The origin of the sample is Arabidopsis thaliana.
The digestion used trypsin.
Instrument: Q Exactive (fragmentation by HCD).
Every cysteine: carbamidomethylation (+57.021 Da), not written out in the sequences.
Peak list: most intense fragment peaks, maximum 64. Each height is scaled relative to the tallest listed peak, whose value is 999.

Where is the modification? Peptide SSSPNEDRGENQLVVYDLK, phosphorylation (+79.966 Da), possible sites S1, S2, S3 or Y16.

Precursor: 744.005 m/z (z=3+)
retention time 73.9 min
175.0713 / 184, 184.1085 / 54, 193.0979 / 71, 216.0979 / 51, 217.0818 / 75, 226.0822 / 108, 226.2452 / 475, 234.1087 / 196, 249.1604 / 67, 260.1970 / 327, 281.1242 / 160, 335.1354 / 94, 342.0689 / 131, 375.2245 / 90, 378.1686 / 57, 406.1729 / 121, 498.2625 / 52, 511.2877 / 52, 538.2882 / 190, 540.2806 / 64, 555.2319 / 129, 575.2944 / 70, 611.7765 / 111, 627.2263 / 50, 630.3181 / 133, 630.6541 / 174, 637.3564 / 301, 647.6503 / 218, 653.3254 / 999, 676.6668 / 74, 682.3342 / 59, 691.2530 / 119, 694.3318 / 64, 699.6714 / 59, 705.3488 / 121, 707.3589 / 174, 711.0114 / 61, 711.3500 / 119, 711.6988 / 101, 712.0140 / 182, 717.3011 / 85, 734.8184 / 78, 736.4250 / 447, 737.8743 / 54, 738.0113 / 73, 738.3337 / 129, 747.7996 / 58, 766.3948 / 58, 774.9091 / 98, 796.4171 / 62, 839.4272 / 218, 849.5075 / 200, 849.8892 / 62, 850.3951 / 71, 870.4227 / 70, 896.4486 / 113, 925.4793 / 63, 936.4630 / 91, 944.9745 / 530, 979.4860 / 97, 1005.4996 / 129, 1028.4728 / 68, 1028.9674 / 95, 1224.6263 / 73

SSS(+79.97)PNEDRGENQLVVYDLK, with S3 as the site. The site that agrees with b2 at 175.0713 and y17++ at 1028.4728 is S3 and not S2. Compatible with b2 at 175.0713 and y17++ at 1028.4728: S3. Not compatible: S1. Compatible with y5 at 637.3564, y6 at 736.4250 and y16++ at 944.9745: S3. Not compatible: Y16.

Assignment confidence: firm
Marked peaks: [(944.9745, "y16++"), (736.4250, "y6"), (260.1970, "y2"), (637.3564, "y5"), (839.4272, "y14++"), (849.5075, "y7"), (538.2882, "y4"), (175.0713, "b2"), (630.6541, "y16+++ iso1"), (630.3181, "y16+++"), (342.0689, "b3"), (738.3337, "p-NH3+++"), (711.3500, "p-H3PO4+++"), (691.2530, "b12++"), (896.4486, "y15++"), (774.9091, "y13++"), (979.4860, "y17-H3PO4++"), (1028.9674, "y17++ iso1"), (936.4630, "y16-NH3++"), (375.2245, "y3"), (1028.4728, "y17++"), (747.7996, "b13++"), (766.3948, "y13-NH3++"), (378.1686, "int VYD"), (627.2263, "b11++")]